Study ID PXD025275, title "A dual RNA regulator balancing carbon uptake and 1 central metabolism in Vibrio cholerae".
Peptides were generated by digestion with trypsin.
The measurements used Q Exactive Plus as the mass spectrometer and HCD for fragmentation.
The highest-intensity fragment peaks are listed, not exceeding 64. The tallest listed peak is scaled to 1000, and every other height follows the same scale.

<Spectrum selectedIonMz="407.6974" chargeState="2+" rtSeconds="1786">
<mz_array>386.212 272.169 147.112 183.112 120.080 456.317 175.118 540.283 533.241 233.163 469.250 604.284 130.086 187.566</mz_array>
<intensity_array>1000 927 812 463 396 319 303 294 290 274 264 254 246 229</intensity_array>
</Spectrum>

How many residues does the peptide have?
Residues: 7.

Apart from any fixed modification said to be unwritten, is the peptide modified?
Yes, specifically cyclisation to pyroglutamate on the N-terminus and oxidation on M4.

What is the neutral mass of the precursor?
A neutral mass of 813.380 Da follows from (m/z − 1.00728) × 2.

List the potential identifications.
(pyro)-QVAM(ox)NPR
Reliability: 99%

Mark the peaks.
y1 at 175.118 | y2 at 272.169 | y3 at 386.212 | y4 at 533.241 | y5 at 604.284 | y4-CH4SO at 469.250 | y5-CH4SO at 540.283 | a2 at 183.112

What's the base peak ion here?
The identity of the m/z 386.212 peak is y3: the last 3 residues (NPR), charge 1+.